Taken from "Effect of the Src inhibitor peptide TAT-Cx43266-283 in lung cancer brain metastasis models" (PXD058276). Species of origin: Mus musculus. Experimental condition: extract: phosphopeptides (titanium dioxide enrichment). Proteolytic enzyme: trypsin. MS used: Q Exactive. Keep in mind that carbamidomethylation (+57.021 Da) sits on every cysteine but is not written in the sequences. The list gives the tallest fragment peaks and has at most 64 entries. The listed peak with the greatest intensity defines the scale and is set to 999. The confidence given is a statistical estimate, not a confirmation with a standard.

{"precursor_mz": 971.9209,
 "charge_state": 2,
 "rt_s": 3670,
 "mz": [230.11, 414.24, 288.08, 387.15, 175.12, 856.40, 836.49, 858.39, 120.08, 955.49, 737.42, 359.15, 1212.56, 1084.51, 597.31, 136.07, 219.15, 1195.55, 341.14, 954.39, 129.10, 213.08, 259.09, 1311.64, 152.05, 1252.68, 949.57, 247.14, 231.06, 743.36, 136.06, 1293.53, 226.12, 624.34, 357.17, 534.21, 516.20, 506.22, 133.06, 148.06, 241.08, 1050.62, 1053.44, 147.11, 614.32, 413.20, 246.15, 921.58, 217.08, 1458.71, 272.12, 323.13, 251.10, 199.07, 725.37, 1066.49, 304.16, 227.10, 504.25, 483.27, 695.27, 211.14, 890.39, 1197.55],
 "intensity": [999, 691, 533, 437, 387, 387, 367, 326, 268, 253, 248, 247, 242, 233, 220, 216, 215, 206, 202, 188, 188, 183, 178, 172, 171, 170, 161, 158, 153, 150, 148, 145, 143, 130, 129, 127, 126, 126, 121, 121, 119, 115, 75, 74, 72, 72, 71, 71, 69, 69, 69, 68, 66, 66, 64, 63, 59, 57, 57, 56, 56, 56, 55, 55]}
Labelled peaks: 175.12: y1 +R, 246.15: y2 +A, 414.24: y4 +PA, 695.27: y6 +NS(+79.97), 954.39: y8 +MQ, 1053.44: y9 +V, 231.06: b2 +DD, 288.08: b3 +G, 387.15: b4 +V, 534.21: b5 +F, 890.39: b8 +VQE, 483.27: y5-H3PO4, 597.31: y6-H3PO4, 725.37: y7-H3PO4, 856.40: y8-H3PO4, 1084.51: y10-H3PO4, 1212.56: y11-H3PO4, 1293.53: y11-NH3, 1311.64: y12-H3PO4, 1458.71: y13-H3PO4, 516.20: b5-H2O, 359.15: a4, 506.22: a5, 219.15: int VF-CO, 247.14: int VF, 272.12: int DGV, 304.16: int GVF, 357.17: int VQE, 504.25: int FVQE, 120.08: imm. F
Candidate: DDGVFVQEVMQNS(+79.97)PAAR
Assignment confidence: 99%
Next best: none
PTMs: phosphorylation on S13
Theoretical neutral mass: 1941.8292 Da
Precursor error: -1.0 ppm
Matched intensity: 50%
Bond coverage: 10 of 16
Protein's organism: Mus musculus
Measured neutral mass: 1941.827 Da
Order not shown by the fragments: V6-E8, M10-Q11, N12-S13, P14-A15